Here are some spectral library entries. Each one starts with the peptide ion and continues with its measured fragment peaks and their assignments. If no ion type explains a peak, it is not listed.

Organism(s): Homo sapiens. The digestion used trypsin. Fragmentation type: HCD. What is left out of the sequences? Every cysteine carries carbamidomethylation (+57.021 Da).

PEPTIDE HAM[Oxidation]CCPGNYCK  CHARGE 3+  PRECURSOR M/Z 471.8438
110.0710 46 H immonium
129.1018 47 y1-18
130.0858 18 y1-17
133.0425 100 C(cam) immonium
136.0751 42 Y immonium
147.1119 21 y1
178.5721 33 b3^2+
209.1025 53 b2
258.5871 18 b4^2+
269.1233 38 internal-PGN
289.1307 9 y2-18
292.1389 6 b3-64
307.1418 69 y2
335.1342 7 internal-GNY
338.1264 19 b3-18
356.1366 53 b3
369.6641 27 y6^2+
432.1857 10 internal-PGNY
470.2044 25 y3
488.1740 9 a4
516.1664 23 b4
584.2471 8 y4
592.2151 9 internal-PGNYC
641.2676 33 y5
676.1950 8 b5
721.2969 8 y6-17
738.3195 76 y6
Chance of being right: 0.99

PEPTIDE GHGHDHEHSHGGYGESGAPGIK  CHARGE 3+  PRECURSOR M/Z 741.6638
110.0719 32 H immonium
129.1026 15 y1-18
130.0866 16 y1-17
147.1131 38 y1
155.0818 12 internal-PG
167.0928 15 a2
195.0881 72 b2
252.1096 18 b3
268.1657 8 internal-PGI
414.2713 87 y4
504.1952 26 b5
557.2227 15 b10-18^2+
566.2277 32 b10^2+
594.7380 26 b11^2+
615.3002 34 y13^2+
623.2478 16 b12^2+
629.3622 25 y7
658.8160 20 y14^2+
676.9694 38 y20^3+
704.7809 19 b13^2+
722.6580 18 y21^3+
727.3468 20 y15^2+
735.6598 88 prec-18^3+
770.2984 14 b7
797.8126 15 b15^2+
815.4268 27 y9
860.3965 52 y17^2+
860.8339 8 b17-18^2+
869.8392 18 b17^2+
896.3512 10 b18-18^2+
905.3591 100 b18^2+
917.9092 25 y18^2+
973.3891 10 b20-18^2+
976.3777 11 b9-18
978.4922 14 y10
982.3967 48 b20^2+
986.4400 31 y19^2+
994.3892 18 b9
1005.9454 12 y20-18^2+
1014.9501 76 y20^2+
1035.5135 22 y11
1038.9391 24 b21^2+
1092.5337 64 y12
Chance of being right: 0.99

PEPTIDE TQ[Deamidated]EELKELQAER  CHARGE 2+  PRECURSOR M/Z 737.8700
158.0922 3 y1-17
175.1189 40 y1
203.1029 23 a2
213.0861 5 b2-18
231.0974 51 b2
241.0814 8 internal-Q[Deamidated]E-18
242.1847 4 internal-LK
259.0929 22 internal-Q[Deamidated]E
287.1336 2 y2-17
304.1609 10 y2
342.1297 11 b3-18
354.1654 4 internal-EEL-18
360.1402 20 b3
371.2286 2 internal-ELK
372.1763 15 internal-EEL
375.1978 30 y3
461.1877 4 a4
471.1724 11 b4-18
489.1834 49 b4
503.2566 35 y4
558.3043 4 y9^2+
574.2726 13 a5
584.2553 14 b5-18
602.2674 20 b5
613.8182 4 y10-18^2+
614.3221 4 y10-18^2+ isotope
616.3410 62 y5
622.8243 19 y10^2+
727.3748 4 y6-18
728.8630 8 prec-18^2+
730.3538 2 b6
745.3834 100 y6
841.3900 3 b7-18
859.4062 14 b7
873.4782 79 y7
972.4923 4 b8
986.5634 40 y8
1100.5350 4 b9
1115.6093 17 y9
1244.6575 10 y10
1300.6151 7 b11
Chance of being right: 0.99

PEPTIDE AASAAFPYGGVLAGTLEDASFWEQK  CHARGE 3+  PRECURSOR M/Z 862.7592
120.0810 100 F immonium
129.1024 75 y1-18
130.0864 19 y1-17
136.0758 98 Y immonium
143.0813 15 b2
147.1127 39 y1
159.0914 18 W immonium
187.1436 19 internal-TL-28
212.1027 47 b3-18
214.1187 32 internal-GGV
215.1390 16 internal-TL
219.1124 15 internal-AF
230.1140 49 b3
243.1329 16 internal-LE
258.1069 16 internal-EQ
258.1443 30 y2-17
275.1707 17 y2
283.1397 30 b4-18
301.1508 39 b4
372.1876 39 b5
386.2027 35 y3-18
474.2376 40 internal-PYGGV
519.2553 18 b6
590.2919 51 y4
737.3616 18 y5
824.3922 40 y6
895.4281 14 y7
1105.5701 17 b12
1139.4968 63 y9
Chance of being right: 0.99

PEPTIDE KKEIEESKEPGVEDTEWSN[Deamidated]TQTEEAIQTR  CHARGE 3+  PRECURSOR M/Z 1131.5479
129.1038 9 b2^2+
404.2267 27 y3
499.3268 18 b4
588.3507 42 y5
717.3925 26 y6
742.3954 51 b13^2+
799.9127 19 b14^2+
800.4096 21 b14^2+ isotope
844.4473 22 b7
846.4398 15 y7
914.9538 77 b16^2+
947.4883 26 y8
1007.9912 99 b17^2+
1051.5072 28 b18^2+
1052.0148 43 b18^2+ isotope
1075.5488 44 y9
1083.5804 54 b9-18
1101.5914 57 b9
1109.0211 91 b19^2+
1125.5515 52 prec-18^3+
1146.5203 100 y20^2+
1176.5854 88 y10
1291.6362 78 y11
1378.6663 98 y12
1447.6362 17 y25^2+
1495.2109 16 b26^2+
1564.7394 57 y13
Chance of being right: 0.99

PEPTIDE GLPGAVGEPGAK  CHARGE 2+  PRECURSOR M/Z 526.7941
101.0720 4 internal-GA-28
102.0561 4 E immonium
127.0875 7 internal-PG-28
129.0666 3 internal-GA
129.1031 19 y1-18
130.0874 7 y1-17
143.1187 18 a2
147.1136 14 y1
155.0823 24 internal-PG
171.1137 8 b2
187.0733 2 internal-GE
201.1246 3 y2-17
218.1514 2 y2
226.1197 23 internal-PGA
258.1464 2 y3-17
268.1672 5 b3
297.1934 11 a4
325.1883 11 b4
354.2159 2 y4-18
372.2260 31 y4
441.7401 100 y10^2+
483.2592 1 y5-18
501.2707 2 y5
511.2537 8 internal-PGAVGE
558.2908 20 y6
657.3590 13 y7
728.3978 11 y8
785.4193 29 y9
882.4724 12 y10
Chance of being right: 0.99